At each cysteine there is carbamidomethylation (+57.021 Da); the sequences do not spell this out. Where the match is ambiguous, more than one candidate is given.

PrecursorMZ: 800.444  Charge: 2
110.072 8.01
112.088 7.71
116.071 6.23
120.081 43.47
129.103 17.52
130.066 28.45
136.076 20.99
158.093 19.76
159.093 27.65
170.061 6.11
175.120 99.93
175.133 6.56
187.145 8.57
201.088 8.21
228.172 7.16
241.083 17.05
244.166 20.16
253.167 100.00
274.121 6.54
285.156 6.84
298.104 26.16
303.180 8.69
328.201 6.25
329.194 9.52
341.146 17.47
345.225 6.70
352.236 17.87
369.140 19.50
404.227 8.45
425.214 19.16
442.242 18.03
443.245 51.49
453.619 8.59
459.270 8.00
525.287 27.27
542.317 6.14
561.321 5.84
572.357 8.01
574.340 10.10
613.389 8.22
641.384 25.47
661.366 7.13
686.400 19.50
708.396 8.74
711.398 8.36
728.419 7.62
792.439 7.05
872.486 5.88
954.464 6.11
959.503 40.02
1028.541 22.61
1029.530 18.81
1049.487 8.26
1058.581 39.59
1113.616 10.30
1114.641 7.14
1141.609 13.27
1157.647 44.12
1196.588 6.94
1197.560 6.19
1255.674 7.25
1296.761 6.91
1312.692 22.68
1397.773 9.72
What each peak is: 175.12 [y(1)], 345.23 [y(3)], 459.27 [y(4)], 572.36 [y(5)], 686.40 [y(6)], 872.49 [y(7)], 959.50 [y(8)], 1058.58 [y(9)], 1157.65 [y(10)], 443.25 [b(3)], 542.32 [b(4)], 641.38 [b(5)], 728.42 [b(6)], 1028.54 [b(8)], 1141.61 [b(9)], 1255.67 [b(10)], 1312.69 [b(11)], 158.09 [y(1)-NH3], 328.20 [y(3)-NH3], 442.24 [y(4)-NH3], 525.29 [b(4)-NH3], 711.40 [b(6)-NH3], 613.39 [a(5)], 274.12 [internal SW], 285.16 [internal ING], 112.09 [imm. R-NH3], 159.09 [imm. W]
Best hit: (ac)-MLRVVSWNINGIR
Assignment confidence: almost certain, 99%
Mods: acetylation on the N-terminus
Chemical formula: C71H118N22O18S
Monoisotopic mass: 1598.8715 Da
Intensity explained: 51%
Bonds covered: 10 of 12
Source protein: DNA-(apurinic or apyrimidinic site) endonuclease 2 (APEX2, Q9UBZ4)
Protein positions: 1-13
Measured neutral mass: 1598.873 Da

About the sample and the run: Sample species: Homo sapiens. Enzyme: trypsin. Fragmented using HCD.